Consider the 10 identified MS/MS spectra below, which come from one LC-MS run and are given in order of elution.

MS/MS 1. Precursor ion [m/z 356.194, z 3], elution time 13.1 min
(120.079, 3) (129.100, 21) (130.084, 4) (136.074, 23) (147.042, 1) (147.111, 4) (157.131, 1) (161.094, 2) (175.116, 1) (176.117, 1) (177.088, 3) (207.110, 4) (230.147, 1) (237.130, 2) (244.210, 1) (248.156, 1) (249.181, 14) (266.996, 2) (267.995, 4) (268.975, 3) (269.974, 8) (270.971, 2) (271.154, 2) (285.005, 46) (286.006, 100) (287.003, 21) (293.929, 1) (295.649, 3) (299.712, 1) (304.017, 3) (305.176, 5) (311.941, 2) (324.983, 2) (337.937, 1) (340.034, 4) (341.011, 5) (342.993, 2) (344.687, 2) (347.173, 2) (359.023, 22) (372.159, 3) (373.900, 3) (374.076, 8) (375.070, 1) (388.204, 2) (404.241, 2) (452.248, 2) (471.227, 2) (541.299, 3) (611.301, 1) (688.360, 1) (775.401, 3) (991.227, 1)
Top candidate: YKSFHVGTK (prob. 90%)
PTMs: none
Measured neutral mass: 1065.560 Da
Labelled peaks: imm. Y at 136.074 | y1-H2O at 129.100 | y3 at 305.176 | y1 at 147.111 | y1-NH3 at 130.084 | imm. F at 120.079 | y5 at 541.299 | y7 at 775.401 | y4 at 404.241 | y8²⁺ at 452.248 | y7²⁺ at 388.204 | y5²⁺ at 271.154 | y6²⁺ at 344.687 | y6 at 688.360 | y2 at 248.156 | y2-H2O at 230.147

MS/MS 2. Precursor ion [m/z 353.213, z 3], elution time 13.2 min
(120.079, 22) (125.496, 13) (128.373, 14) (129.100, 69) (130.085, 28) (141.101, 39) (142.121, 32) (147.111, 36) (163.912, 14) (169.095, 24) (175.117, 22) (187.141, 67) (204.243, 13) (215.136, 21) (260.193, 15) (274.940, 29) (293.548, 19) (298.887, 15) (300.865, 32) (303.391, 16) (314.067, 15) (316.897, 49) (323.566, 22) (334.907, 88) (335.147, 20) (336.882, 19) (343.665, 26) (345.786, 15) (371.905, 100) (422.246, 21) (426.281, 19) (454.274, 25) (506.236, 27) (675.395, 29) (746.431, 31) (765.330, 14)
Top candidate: ITPAKAESIK (prob. 99%)
PTMs: none
Measured neutral mass: 1056.617 Da
Labelled peaks: y1-H2O at 129.100 | a2 at 187.141 | y1 at 147.111 | y7 at 746.431 | y6 at 675.395 | y1-NH3 at 130.085 | b2 at 215.136 | y8²⁺ at 422.246 | y2 at 260.193

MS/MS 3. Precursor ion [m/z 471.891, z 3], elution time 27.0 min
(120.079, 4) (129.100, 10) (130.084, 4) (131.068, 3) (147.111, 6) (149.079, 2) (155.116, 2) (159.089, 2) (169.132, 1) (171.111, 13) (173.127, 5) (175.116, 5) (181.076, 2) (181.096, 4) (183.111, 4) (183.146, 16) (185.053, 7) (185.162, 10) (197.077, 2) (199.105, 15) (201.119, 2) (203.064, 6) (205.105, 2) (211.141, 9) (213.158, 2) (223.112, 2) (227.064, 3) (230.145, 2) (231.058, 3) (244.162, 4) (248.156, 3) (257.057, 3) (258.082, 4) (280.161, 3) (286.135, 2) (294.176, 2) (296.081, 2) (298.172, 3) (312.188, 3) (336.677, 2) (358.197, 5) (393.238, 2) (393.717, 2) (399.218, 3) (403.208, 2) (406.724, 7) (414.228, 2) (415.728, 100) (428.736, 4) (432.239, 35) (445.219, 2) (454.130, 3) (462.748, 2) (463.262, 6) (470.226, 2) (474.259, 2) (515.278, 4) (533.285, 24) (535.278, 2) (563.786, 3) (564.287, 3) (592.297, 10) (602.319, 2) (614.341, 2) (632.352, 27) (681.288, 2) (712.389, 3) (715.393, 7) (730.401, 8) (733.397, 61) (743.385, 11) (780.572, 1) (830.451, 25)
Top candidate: DDGGGNRGPGVAWR (prob. 90%)
PTMs: none
Measured neutral mass: 1412.651 Da
Labelled peaks: y12²⁺ at 592.297 | a2 at 203.064 | y1 at 175.116 | b2 at 231.058 | y11²⁺ iso1 at 564.287 | y11²⁺ at 563.786 | y10²⁺ at 535.278 | imm. W at 159.089
Probably mixed in: LPTVTPSTK, charge 2, m/z 472.28; its peaks: y1 at 147.111 | b2 at 211.141 | y2 at 248.156 | b3 at 312.188 | y4 at 432.239 | y5 at 533.285 | y6 at 632.352 | y7 at 733.397 | y8 at 830.451

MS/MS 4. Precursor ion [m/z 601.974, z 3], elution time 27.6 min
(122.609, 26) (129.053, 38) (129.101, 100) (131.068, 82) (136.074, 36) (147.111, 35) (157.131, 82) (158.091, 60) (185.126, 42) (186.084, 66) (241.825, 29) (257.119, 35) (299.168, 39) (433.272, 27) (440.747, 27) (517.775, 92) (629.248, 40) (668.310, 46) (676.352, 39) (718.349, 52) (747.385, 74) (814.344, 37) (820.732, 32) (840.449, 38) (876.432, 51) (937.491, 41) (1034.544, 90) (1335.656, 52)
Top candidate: LANAVSSGDLEAQDSKAK (prob. 90%)
PTMs: none
Measured neutral mass: 1802.900 Da
Labelled peaks: y1-H2O at 129.101 | a2 at 157.131 | y7 at 747.385 | y8 at 876.432 | y13²⁺ at 668.310 | b2 at 185.126 | y6 at 676.352 | b3 at 299.168 | y1 at 147.111 | ANA internal at 257.119 | y4 at 433.272

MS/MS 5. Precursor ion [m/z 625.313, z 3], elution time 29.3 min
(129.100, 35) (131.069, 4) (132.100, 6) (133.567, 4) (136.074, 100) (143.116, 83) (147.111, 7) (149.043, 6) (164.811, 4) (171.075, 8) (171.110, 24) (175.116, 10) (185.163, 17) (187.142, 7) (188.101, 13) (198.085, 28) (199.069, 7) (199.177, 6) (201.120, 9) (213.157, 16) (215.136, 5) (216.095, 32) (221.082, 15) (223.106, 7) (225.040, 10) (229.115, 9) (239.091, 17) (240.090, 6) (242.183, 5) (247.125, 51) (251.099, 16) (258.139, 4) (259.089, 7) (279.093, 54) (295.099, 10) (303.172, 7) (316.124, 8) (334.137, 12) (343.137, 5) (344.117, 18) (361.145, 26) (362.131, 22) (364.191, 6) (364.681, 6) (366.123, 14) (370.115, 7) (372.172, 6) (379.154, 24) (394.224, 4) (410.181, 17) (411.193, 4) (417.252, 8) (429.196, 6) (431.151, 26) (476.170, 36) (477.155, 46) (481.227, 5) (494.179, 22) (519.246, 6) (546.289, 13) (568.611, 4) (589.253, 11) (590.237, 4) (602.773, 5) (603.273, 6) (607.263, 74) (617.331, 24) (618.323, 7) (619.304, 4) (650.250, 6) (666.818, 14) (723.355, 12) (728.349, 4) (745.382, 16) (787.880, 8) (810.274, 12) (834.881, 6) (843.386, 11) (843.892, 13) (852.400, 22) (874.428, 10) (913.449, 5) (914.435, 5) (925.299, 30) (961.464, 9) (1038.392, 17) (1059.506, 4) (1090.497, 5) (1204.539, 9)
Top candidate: GLEELKNESEQAENKR (prob. 99%)
PTMs: none
Measured neutral mass: 1872.917 Da
Labelled peaks: a2 at 143.116 | b2 at 171.110 | y5 at 617.331 | y14²⁺ at 852.400 | y6 at 745.382 | y11²⁺ at 666.818 | y14-NH3²⁺ at 843.892 | y4 at 546.289 | y12²⁺ at 723.355 | y14-H2O²⁺ at 843.386 | y7 at 874.428 | y1 at 175.116 | y8 at 961.464 | y10 at 1204.539 | y13²⁺ at 787.880 | y3 at 417.252 | y10²⁺ iso1 at 603.273 | y6-H2O²⁺ at 364.191 | b4 at 429.196 | y6-NH3²⁺ at 364.681 | LEE internal at 372.172 | b8 at 913.449 | y9 at 1090.497 | y8²⁺ at 481.227 | y10²⁺ at 602.773 | y6-NH3 at 728.349 | precursor-H2O³⁺ at 619.304

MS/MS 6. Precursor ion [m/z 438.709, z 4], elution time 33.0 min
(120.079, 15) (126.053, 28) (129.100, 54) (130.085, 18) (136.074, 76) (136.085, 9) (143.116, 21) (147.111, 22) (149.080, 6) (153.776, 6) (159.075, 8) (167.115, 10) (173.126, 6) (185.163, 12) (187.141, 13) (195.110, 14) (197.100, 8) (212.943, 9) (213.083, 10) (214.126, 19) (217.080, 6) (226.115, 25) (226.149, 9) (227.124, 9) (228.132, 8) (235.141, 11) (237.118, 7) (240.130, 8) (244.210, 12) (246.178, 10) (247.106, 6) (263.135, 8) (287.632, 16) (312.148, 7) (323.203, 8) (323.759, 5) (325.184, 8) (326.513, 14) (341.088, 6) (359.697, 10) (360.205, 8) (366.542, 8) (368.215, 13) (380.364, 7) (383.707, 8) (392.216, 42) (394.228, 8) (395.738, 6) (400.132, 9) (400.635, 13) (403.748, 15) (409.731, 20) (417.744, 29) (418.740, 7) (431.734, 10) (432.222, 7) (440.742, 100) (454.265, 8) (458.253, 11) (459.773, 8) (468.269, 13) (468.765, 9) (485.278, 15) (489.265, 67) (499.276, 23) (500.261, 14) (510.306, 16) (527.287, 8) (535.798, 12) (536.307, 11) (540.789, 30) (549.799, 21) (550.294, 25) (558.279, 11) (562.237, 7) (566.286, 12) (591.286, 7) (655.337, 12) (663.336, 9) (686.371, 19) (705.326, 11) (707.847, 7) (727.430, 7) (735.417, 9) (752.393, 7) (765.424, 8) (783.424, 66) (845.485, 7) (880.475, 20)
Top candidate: KKEEFQDEEMPDVK (prob. 90%)
PTMs: none
Measured neutral mass: 1750.807 Da
Labelled peaks: b2²⁺ at 129.100 | y1 at 147.111 | y1-NH3 at 130.085 | imm. F at 120.079 | y4 at 458.253 | y2 at 246.178

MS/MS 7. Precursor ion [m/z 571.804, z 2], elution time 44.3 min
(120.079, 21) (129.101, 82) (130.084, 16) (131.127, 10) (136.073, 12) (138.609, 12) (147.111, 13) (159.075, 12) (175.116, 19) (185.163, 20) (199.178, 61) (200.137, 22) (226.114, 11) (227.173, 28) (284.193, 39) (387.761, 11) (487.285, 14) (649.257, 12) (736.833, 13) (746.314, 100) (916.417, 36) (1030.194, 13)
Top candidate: LIGLPEAC(cam)NR (prob. 90%)
PTMs: carbamidomethylation on C8
Measured neutral mass: 1141.593 Da
Labelled peaks: y6 at 746.314 | a2 at 199.178 | b3 at 284.193 | y8 at 916.417 | b2 at 227.173 | y1 at 175.116 | y5 at 649.257

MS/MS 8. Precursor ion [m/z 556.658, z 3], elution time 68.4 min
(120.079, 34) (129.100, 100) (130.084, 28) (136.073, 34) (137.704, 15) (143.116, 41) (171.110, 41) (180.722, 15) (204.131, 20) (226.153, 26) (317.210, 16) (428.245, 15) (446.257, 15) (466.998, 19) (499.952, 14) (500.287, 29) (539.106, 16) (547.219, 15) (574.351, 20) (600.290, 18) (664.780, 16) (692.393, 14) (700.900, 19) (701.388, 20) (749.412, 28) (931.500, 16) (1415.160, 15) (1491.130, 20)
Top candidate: VAPKELVDELKEIGK (prob. 90%)
PTMs: none
Measured neutral mass: 1666.952 Da
Labelled peaks: y1-H2O at 129.100 | a2 at 143.116 | b2 at 171.110 | y1-NH3 at 130.084 | y13²⁺ at 749.412 | y5 at 574.351 | y2 at 204.131 | y12²⁺ at 700.900 | y8 at 931.500 | y3 at 317.210 | y4 at 446.257 | y4-H2O at 428.245 | y13³⁺ at 499.952 | y12-NH3²⁺ at 692.393

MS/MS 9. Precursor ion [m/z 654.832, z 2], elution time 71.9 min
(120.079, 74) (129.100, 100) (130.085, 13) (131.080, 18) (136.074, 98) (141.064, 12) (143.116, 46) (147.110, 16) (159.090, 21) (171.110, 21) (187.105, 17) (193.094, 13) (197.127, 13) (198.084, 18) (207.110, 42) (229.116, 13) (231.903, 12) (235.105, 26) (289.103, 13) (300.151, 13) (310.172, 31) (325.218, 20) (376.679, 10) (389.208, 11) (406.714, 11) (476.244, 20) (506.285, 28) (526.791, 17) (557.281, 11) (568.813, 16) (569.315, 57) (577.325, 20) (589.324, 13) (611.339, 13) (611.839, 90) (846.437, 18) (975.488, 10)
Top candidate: FSVEAWLSNQK (prob. 99%)
PTMs: none
Measured neutral mass: 1307.649 Da
Labelled peaks: y1-H2O at 129.100 | imm. F at 120.079 | a2 at 207.110 | b2 at 235.105 | imm. W at 159.090 | y4 at 476.244 | y7 at 846.437 | y1 at 147.110 | y5 at 589.324 | VEA internal at 300.151 | y1-NH3 at 130.085 | y3 at 389.208 | y8 at 975.488

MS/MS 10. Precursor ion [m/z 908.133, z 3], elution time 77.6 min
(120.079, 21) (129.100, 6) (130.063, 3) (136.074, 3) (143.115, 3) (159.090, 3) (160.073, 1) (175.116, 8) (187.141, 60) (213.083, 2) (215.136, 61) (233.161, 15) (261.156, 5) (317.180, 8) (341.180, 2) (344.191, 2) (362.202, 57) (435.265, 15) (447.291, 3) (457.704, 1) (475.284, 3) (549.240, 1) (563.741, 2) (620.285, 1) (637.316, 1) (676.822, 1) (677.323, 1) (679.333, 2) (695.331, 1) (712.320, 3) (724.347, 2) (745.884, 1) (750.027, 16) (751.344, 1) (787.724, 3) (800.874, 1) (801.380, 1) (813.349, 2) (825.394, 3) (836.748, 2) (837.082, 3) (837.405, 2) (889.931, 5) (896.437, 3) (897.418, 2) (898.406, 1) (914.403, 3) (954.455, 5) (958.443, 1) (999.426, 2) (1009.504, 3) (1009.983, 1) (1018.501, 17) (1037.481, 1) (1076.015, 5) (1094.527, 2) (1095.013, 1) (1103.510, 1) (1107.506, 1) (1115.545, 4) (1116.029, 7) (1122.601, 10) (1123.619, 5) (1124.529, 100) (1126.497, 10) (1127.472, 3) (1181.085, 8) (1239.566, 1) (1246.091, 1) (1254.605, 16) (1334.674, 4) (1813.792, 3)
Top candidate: TIFIPDKEC(cam)QRPDLLATSSDFLR (prob. 99%)
PTMs: carbamidomethylation on C9
Protein match: WD repeat-containing protein LWD1 (LWD1, Q9LPV9)
Taxon: Arabidopsis thaliana
Measured neutral mass: 2721.377 Da
Labelled peaks: y19²⁺ at 1124.529 | b2 at 215.136 | a2 at 187.141 | b3 at 362.202 | imm. F at 120.079 | y17²⁺ at 1018.501 | y21²⁺ at 1254.605 | IF-CO internal at 233.161 | y3 at 435.265 | y10 at 1122.601 | y20²⁺ at 1181.085 | y1 at 175.116 | y19-NH3²⁺ at 1116.029 | IF internal at 261.156 | y15²⁺ at 889.931 | y18²⁺ at 1076.015 | y16²⁺ at 954.455 | y12 at 1334.674 | y19-H2O²⁺ at 1115.545 | a4 at 447.291 | y8 at 896.437 | y21³⁺ iso1 at 837.082 | y7 at 825.394 | b4 at 475.284 | y20³⁺ at 787.724 | y17-H2O²⁺ at 1009.504 | y6 at 724.347 | PDK internal at 341.180 | PD internal at 213.083 | b3-H2O at 344.191 | y21³⁺ at 836.748 | y21-NH3²⁺ at 1246.091 | b13²⁺ iso1 at 801.380 | y17-NH3²⁺ at 1009.983 | b13²⁺ at 800.874 | y5 at 637.316 | y13²⁺ at 745.884

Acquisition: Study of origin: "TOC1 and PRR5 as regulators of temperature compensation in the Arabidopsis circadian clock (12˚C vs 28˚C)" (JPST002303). The biological material was derived from Arabidopsis thaliana. The proteins had been digested by trypsin. These are HCD spectra acquired on Orbitrap Exploris 480.